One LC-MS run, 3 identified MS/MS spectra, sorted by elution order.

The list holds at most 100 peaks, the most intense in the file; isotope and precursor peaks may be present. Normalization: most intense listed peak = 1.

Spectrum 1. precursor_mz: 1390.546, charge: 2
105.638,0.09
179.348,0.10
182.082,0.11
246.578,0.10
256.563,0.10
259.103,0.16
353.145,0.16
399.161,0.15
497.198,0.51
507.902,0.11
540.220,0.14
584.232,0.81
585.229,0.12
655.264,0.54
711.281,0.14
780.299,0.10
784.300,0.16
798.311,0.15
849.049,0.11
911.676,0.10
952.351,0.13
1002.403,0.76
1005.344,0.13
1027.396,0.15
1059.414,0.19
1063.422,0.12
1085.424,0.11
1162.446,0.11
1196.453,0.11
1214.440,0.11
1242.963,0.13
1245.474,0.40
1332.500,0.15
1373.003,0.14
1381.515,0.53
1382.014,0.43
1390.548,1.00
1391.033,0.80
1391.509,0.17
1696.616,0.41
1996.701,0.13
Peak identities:
ion	m/z
y1+ +Y	182.082
y4+ +GGG	353.145
y6+ +GS	497.198
y7+ +S	584.232
y8+ +A	655.264
y9+ +E	784.300
y12+ +GGE	1027.396
b4+	259.103
b7+ +GSH	540.220
b10+ +GGG	711.281
b11+ +S	798.311
b13+ +GF	1002.403
b14+ +G	1059.414
b16+ +GE	1245.474
b17+ +S	1332.500
b26++	1063.422
b31++	1242.963
y11-H2O+	952.351
b11-H2O+	780.299
precursor-H2O++	1381.515
precursor-H2O++ M+1	1382.014
Best candidate: GGSGGSHGGGSGFGGESGGSYGGGEEASGSGGGY
Estimated probability: 0.90

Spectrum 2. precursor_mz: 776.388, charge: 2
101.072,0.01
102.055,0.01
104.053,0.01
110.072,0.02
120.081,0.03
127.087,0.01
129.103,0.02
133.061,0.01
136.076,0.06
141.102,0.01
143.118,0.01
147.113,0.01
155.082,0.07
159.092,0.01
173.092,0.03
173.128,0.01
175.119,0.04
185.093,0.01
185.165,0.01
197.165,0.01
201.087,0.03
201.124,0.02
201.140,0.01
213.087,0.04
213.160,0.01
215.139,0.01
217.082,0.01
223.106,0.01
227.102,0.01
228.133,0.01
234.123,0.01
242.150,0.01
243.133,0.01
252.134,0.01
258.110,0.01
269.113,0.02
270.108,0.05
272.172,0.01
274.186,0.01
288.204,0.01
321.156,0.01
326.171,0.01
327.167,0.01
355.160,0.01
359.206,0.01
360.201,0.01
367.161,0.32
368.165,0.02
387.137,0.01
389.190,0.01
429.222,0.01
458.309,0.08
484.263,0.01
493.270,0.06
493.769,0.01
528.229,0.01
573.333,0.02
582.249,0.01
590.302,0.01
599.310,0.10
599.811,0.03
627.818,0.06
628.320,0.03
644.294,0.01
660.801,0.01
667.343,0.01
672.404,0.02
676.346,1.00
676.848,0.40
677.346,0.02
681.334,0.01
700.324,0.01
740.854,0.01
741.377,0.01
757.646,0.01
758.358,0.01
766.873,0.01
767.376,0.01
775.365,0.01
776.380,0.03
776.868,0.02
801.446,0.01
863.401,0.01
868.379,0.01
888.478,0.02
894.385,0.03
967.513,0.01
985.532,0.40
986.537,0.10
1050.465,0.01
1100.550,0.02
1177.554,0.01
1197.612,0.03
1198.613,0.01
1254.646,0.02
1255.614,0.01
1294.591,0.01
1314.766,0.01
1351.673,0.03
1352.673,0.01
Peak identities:
ion	m/z
y1+ +R	175.119
y2+ +L	288.204
y4+ +GL	458.309
y5+ +D	573.333
y6+ +V	672.404
y7+ +E	801.446
y8+ +S	888.478
y9+ +P	985.532
y9++	493.270
y10+ +D	1100.550
y11+ +P	1197.612
y11++	599.310
y12++ +G	627.818
y13++ +P	676.346
b2+ +AE	201.087
b4+ +PG	355.160
y9-H2O+	967.513
y9-H2O++	484.263
y11-H2O++	590.302
y13-H2O++	667.343
a2+	173.092
a4+	327.167
precursor-H2O++	767.376
internal PG-CO	127.087
internal PG	155.082
internal PS	185.093
internal PD	213.087
internal SE	217.082
internal EP	227.102
internal PGP	252.134
internal GPD	270.108
internal PGPD	367.161
internal PSEVD	528.229
immonium E	102.055
internal PGPD M+1	368.165
y9++ M+1	493.769
y11++ M+1	599.811
y12++ M+1	628.320
y13++ M+1	676.848
y13++ M+2	677.346
y9+ M+1	986.537
y11+ M+1	1198.613
Best candidate: AEPGPDPSEVDGLLR
Estimated probability: 0.99

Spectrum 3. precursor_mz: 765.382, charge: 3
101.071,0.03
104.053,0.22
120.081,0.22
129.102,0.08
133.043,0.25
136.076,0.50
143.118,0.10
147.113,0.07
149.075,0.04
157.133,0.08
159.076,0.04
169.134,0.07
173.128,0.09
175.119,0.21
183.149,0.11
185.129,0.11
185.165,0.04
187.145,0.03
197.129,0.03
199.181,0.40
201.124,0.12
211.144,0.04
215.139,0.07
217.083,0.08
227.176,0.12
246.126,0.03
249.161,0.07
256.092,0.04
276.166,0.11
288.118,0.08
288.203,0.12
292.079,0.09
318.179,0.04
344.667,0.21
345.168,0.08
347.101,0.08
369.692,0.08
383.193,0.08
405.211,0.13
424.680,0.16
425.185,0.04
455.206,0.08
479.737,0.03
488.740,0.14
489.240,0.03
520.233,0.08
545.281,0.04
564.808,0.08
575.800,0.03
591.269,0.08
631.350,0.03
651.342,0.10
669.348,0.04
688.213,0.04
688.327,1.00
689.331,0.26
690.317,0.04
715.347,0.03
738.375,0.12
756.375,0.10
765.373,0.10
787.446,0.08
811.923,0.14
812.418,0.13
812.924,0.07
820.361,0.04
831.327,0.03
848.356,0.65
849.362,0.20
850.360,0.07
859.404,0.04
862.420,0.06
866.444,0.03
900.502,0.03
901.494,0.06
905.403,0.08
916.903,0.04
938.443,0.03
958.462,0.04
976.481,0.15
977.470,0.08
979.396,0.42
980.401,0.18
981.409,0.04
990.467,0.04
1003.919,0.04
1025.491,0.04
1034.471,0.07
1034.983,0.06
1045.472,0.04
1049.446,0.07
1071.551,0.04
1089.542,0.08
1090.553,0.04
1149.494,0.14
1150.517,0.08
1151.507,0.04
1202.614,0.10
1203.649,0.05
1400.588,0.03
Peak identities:
ion	m/z
y1+ +R	175.119
y2+ +T	276.166
y3+ +E	405.211
y4+ +D	520.233
y5+ +A	591.269
y6+ +P	688.327
y6++	344.667
y7+ +C(cam)	848.356
y7++	424.680
y8+ +M	979.396
y10+ +GL	1149.494
y20++	1034.471
b2+ +II	227.176
y7-NH3+	831.327
a2+	199.181
precursor+++	765.373
internal GT	159.076
internal IP-CO	183.149
internal IP	211.144
internal MC(cam)	292.079
immonium M	104.053
immonium C(cam)	133.043
immonium Y	136.076
y6++ M+1	345.168
y7++ M+1	425.185
y6+ M+1	689.331
y7+ M+1	849.362
y7+ M+2	850.360
y8+ M+1	980.401
y8+ M+2	981.409
Best candidate: IIPIGGGTSVSYGLMC(cam)PADETR
Estimated probability: 0.99

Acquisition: This one is from Homo sapiens. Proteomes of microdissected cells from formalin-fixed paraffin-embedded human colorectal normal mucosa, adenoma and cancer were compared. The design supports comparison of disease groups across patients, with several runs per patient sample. Conditions of this sample: material: colorectal tissue, microdissected cells (FFPE); clinical group: cancer. Tandem mass spectra were obtained by HCD.